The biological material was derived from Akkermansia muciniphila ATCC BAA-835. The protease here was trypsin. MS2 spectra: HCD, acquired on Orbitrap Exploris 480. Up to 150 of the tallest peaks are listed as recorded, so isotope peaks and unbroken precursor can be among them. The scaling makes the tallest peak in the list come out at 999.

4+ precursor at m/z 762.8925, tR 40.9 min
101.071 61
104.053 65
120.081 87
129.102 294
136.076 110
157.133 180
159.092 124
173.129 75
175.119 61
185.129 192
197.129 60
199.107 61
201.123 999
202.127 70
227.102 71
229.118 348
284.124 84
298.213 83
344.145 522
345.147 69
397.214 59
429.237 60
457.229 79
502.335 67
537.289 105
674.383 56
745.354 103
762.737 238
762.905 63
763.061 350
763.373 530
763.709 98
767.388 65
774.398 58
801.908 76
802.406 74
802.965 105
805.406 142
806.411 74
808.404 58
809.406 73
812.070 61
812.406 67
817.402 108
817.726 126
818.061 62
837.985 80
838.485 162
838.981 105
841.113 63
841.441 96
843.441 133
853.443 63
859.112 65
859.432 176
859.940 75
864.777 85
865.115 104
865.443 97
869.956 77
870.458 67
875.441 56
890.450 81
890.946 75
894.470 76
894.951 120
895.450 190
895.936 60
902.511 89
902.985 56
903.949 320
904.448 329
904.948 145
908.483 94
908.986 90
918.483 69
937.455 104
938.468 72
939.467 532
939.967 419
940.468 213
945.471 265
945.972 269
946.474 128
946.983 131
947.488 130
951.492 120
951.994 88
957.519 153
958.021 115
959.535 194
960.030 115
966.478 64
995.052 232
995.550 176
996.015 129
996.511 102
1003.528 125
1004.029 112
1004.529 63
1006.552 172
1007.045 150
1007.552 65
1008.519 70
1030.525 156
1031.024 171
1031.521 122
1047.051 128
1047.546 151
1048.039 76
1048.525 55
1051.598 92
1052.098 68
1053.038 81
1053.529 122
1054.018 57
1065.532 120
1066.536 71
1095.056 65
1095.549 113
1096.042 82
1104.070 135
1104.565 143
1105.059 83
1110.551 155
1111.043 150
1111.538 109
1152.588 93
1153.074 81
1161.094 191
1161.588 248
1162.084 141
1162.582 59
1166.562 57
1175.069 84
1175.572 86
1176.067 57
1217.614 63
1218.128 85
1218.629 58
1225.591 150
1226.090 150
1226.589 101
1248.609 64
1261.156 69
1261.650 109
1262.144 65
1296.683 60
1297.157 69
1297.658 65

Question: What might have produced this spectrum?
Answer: DIDIASLNNSLIERGMQLGNGYGDLKNK - 0.99

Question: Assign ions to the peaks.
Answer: 101.071 immonium Q; 104.053 immonium M; 129.102 y1-18; 136.076 immonium Y; 201.123 a2; 202.127 a2 M+1; 229.118 b2; 344.145 b3; 345.147 b3 M+1; 429.237 a4; 457.229 b4; 502.335 y4; 674.383 y6; 774.398 y21(3+); 817.402 y15-17(2+); 841.113 y23(3+); 841.441 y23(3+) M+1; 864.777 y24(3+); 865.115 y24(3+) M+1; 865.443 y24(3+) M+2; 890.450 y16(2+); 890.946 y16(2+) M+1; 894.470 y8; 1003.528 y18(2+); 1004.029 y18(2+) M+1; 1004.529 y18(2+) M+2; 1008.519 y9; 1047.051 y19(2+); 1047.546 y19(2+) M+1; 1048.039 y19(2+) M+2; 1048.525 y10-17; 1065.532 y10; 1066.536 y10 M+1; 1095.056 y20-18(2+); 1095.549 y20-17(2+); 1096.042 y20-17(2+) M+1; 1104.070 y20(2+); 1104.565 y20(2+) M+1; 1105.059 y20(2+) M+2; 1152.588 y21-17(2+); 1161.094 y21(2+); 1161.588 y21(2+) M+1; 1162.084 y21(2+) M+2; 1162.582 y21(2+) M+3; 1217.614 y22(2+); 1261.156 y23(2+); 1261.650 y23(2+) M+1; 1262.144 y23(2+) M+2; 1296.683 y24(2+)

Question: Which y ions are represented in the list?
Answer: y4, y6, y8, y9, y10, y16, y18, y19, y20, y21, y22, y23 and y24.

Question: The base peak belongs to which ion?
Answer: Peak m/z 201.123 -> a2: the first 2 residues (DI), charge 1+, minus CO.